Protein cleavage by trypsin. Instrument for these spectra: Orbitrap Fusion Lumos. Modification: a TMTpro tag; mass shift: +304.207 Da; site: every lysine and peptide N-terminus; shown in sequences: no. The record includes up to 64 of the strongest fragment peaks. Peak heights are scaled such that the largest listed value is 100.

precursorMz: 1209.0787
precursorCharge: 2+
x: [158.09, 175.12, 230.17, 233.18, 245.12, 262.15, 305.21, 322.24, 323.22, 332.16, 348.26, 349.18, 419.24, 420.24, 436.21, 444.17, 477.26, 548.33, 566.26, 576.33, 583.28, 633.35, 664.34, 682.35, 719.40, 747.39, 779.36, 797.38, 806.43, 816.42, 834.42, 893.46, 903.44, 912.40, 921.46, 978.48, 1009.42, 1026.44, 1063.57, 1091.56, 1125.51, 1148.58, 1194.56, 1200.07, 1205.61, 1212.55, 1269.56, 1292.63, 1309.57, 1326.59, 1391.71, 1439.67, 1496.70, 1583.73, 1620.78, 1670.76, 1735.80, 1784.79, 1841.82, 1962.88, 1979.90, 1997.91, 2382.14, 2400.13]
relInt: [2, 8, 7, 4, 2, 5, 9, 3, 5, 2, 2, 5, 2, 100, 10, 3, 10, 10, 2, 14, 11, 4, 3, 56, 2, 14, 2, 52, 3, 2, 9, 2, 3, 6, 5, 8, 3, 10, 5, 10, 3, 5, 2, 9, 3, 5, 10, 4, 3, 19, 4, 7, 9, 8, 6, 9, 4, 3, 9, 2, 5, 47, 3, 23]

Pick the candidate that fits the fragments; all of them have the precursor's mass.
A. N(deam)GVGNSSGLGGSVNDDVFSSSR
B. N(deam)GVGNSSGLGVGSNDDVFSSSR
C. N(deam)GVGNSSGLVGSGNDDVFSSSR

Option: A; peptide: N(deam)GVGNSSGLGGSVNDDVFSSSR. Matched fragment ions of the b and y series: 35 for A, 31 for B and 29 for C.

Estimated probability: 0.99
Annotated peaks:
158.09 y1-NH3
175.12 y1
245.12 y2-NH3
262.15 y2
305.21 tag ion
332.16 y3-NH3
349.18 y3
420.24 b1
436.21 y4
444.17 VNDD internal
477.26 b2
548.33 a3
566.26 y5-NH3
576.33 b3
583.28 y5
633.35 b4
664.34 y6-H2O
682.35 y6
719.40 a5
747.39 b5
779.36 y7-H2O
797.38 y7
806.43 a6
816.42 b6-H2O
834.42 b6
893.46 a7
903.44 b7-H2O
912.40 y8
921.46 b7
978.48 b8
1009.42 y9-NH3
1026.44 y9
1063.57 a9
1091.56 b9
1125.51 y10
1148.58 b10
1200.07 precursor-H2O 2+
1205.61 b11
1212.55 y11
1269.56 y12
1292.63 b12
1309.57 y13-NH3
1326.59 y13
1391.71 b13
1439.67 y14
1496.70 y15
1583.73 y16
1620.78 b15
1670.76 y17
1735.80 b16
1784.79 y18
1841.82 y19
1979.90 y21-H2O
1997.91 y21